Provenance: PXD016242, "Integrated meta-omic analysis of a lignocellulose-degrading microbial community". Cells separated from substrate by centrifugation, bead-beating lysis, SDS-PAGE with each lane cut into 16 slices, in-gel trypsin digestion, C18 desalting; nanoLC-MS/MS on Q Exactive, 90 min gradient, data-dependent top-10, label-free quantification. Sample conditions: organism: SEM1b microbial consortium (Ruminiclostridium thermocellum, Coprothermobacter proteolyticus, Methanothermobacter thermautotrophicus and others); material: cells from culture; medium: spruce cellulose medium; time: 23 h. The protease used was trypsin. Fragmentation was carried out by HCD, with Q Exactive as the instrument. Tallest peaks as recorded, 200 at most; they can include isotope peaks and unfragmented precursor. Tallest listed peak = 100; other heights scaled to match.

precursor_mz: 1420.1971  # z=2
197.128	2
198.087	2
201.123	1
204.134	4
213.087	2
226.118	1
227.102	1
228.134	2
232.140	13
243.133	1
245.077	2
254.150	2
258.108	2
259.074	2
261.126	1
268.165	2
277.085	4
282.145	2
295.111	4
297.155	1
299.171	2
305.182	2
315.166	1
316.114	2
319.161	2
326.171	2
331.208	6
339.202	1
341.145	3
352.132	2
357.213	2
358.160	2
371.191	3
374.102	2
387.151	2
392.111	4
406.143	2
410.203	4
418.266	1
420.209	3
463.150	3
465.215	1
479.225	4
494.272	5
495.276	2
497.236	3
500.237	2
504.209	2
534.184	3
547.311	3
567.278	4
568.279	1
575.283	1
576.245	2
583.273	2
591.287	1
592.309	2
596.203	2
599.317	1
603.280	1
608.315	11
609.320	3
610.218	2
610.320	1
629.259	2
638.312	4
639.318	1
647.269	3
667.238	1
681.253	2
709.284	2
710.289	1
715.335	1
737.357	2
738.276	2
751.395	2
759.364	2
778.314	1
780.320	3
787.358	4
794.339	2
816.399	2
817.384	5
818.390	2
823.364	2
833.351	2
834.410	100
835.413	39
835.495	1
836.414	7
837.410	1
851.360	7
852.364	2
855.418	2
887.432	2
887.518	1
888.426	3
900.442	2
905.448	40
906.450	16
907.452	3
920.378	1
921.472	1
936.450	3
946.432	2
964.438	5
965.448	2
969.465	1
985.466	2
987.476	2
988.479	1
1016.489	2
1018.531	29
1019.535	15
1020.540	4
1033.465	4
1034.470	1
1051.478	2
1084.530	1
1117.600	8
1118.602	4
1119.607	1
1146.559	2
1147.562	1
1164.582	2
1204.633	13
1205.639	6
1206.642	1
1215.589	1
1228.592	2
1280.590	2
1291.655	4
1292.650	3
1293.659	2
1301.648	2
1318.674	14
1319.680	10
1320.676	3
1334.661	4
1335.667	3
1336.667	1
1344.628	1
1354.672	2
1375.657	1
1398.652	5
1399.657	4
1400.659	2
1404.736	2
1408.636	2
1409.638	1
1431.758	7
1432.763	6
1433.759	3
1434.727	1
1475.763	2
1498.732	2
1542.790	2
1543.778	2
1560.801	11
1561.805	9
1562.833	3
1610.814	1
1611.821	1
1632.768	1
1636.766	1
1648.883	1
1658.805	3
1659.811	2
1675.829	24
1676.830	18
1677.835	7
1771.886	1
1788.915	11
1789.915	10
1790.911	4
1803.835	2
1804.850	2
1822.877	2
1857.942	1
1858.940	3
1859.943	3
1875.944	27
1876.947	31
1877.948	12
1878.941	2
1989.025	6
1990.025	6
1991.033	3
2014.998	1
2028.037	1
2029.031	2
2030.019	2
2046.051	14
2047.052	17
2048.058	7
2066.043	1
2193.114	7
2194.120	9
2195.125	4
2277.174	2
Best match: IAADEM(ox)FGLSIDELNSVLAPENYVGR
How sure: 99%
Other possibilities: none
Modifications: oxidation on M6
Formula: C124H195N31O43S
Calculated mass: 2838.3746 Da
Error: +1.8 ppm
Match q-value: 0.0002
From protein: Adenylosuccinate lyase (Cthe_0741, A3DDE7)
Taxon: Acetivibrio thermocellus
Observed mass: 2838.380 Da
Fragment matches:
y2	232.140
y3	331.208
y4	494.272
y5	608.315
y6	737.357
y7	834.410
y8	905.448
y9	1018.531
y10	1117.600
y11	1204.633
y12	1318.674
y13	1431.758
y14	1560.801
y15	1675.829
y16	1788.915
y17	1875.944
y18	1989.025
y19	2046.051
y20	2193.114
b4	371.191
b5	500.237
b6	647.269
b7	794.339
b8	851.360
b9	964.438
b10	1051.478
b13	1408.636
y5-NH3	591.287
y7-H2O	816.399
y7-NH3	817.384
y8-H2O	887.432
y8-NH3	888.426
y12-NH3	1301.648
y14-H2O	1542.790
y14-NH3	1543.778
y15-NH3	1658.805
y16-NH3	1771.886
y17-H2O	1857.942
y19-H2O	2028.037
y19-NH3	2029.031
b6-CH4SO	583.273
b6-H2O	629.259
b8-CH4SO	787.358
b8-H2O	833.351
b9-CH4SO	900.442
b9-H2O	946.432
b10-CH4SO	987.476
b10-H2O	1033.465
b11-H2O	1146.559
b12-CH4SO	1215.589
b13-CH4SO	1344.628
b17-H2O	1803.835
a8	823.364
a9	936.450
int LS	201.123
int PE	227.102
int LN	228.134
int EL	243.133
int DE	245.077
int AAD	258.108
int EM(ox)-H2O	259.074
int EM(ox)	277.085
int M(ox)F	295.111
int LNS-H2O	297.155
int LNS	315.166
int ADE	316.114
int PEN	341.145
int M(ox)FG	352.132
int IDE	358.160
int DEM(ox)-H2O	374.102
int AADE	387.151
int DEM(ox)	392.111
int ADEM(ox)	463.150
int M(ox)FGL	465.215
int PENY	504.209
int PENYV	603.280
y4 isotope	495.276
y5 isotope	609.320
y5 2nd isotope	610.320
y7-NH3 isotope	818.390
y7 isotope	835.413
y7 2nd isotope	836.414
y7 3rd isotope	837.410
b8 isotope	852.364
y8 isotope	906.450
y8 2nd isotope	907.452
b9 isotope	965.448
b10-CH4SO isotope	988.479
y9 isotope	1019.535
y9 2nd isotope	1020.540
b10-H2O isotope	1034.470
y10 isotope	1118.602
y10 2nd isotope	1119.607
b11-H2O isotope	1147.562
y11 isotope	1205.639
y11 2nd isotope	1206.642
y12 isotope	1319.680
y12 2nd isotope	1320.676
b13 isotope	1409.638
y13 isotope	1432.763
y13 2nd isotope	1433.759
y14 isotope	1561.805
y15-NH3 isotope	1659.811
y15 isotope	1676.830
y15 2nd isotope	1677.835
y16 isotope	1789.915
y16 2nd isotope	1790.911
b17-H2O isotope	1804.850
y17 isotope	1876.947
y17 2nd isotope	1877.948
y17 3rd isotope	1878.941
y18 isotope	1990.025
y18 2nd isotope	1991.033
y19-NH3 isotope	2030.019
y19 isotope	2047.052
y19 2nd isotope	2048.058
y20 isotope	2194.120
y20 2nd isotope	2195.125